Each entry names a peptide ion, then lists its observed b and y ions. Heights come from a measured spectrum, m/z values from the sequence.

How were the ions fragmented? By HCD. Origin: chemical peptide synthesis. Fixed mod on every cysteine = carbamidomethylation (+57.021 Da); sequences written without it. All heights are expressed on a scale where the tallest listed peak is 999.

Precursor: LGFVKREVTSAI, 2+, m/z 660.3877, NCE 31
132.102 150 y1
171.113 80 b2
203.139 210 y2
290.171 80 y3
318.181 380 b3
391.219 90 y4
417.250 70 b4
452.267 30 y8++
465.282 100 b8++
501.801 240 y9++
515.806 300 b9++
559.322 370 b10++
575.335 240 y10++
594.840 999 b11++
603.846 779 y11++
701.446 50 b6
775.431 170 y7
830.488 70 b7
903.526 370 y8
929.557 280 b8
1002.594 170 y9
1030.604 110 b9
1117.636 80 b10
1149.663 40 y10
1188.674 120 b11
1206.684 80 y11

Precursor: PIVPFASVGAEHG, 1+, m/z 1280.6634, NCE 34
211.144 619 b2
213.098 729 y2
310.213 400 b3
342.141 140 y3
407.265 100 b4
413.178 130 y4
470.199 699 y5
569.268 310 y6
625.371 110 b6
656.300 420 y7
712.403 110 b7
727.337 370 y8
971.458 999 y10
1070.526 180 y11

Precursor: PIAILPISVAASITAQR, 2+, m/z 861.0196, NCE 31
175.119 20 y1
211.144 130 b2
282.181 390 b3
395.265 430 b4
508.349 130 b5
607.349 30 y12++
675.378 20 y6
746.416 30 y7
817.453 80 y8
916.521 40 y9
1003.553 80 y10
1116.637 40 y11
1213.690 999 y12
1326.774 190 y13
1439.858 40 y14
1510.895 50 y15

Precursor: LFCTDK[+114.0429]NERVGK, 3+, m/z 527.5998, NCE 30
147.113 20 y1
204.134 30 y2
261.160 90 b2
303.203 20 y3
421.190 20 b3
459.304 30 y4
472.767 40 y7++
530.281 60 y8++
580.805 220 y9++
588.346 20 y5
660.820 999 y10++
702.389 40 y6
734.354 529 y11++
944.527 30 y7
1059.554 30 y8
1160.602 20 y9

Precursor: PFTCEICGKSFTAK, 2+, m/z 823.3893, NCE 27
147.113 166 y1
245.128 333 b2
346.176 333 b3
553.298 333 y5
635.249 333 b5
701.329 999 y12++
738.414 166 y7
748.333 333 b6
774.863 500 y13++
898.445 500 y8
1011.529 333 y9
1300.602 333 y11
1401.650 333 y12

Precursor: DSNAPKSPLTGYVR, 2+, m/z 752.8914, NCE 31
175.119 160 y1
317.109 320 b3
388.146 240 b4
559.322 480 y10++
594.840 160 y11++
651.862 120 y12++
695.378 400 y13++
700.326 120 b7
805.457 599 y7
892.489 519 y8
1020.584 120 y9
1117.636 999 y10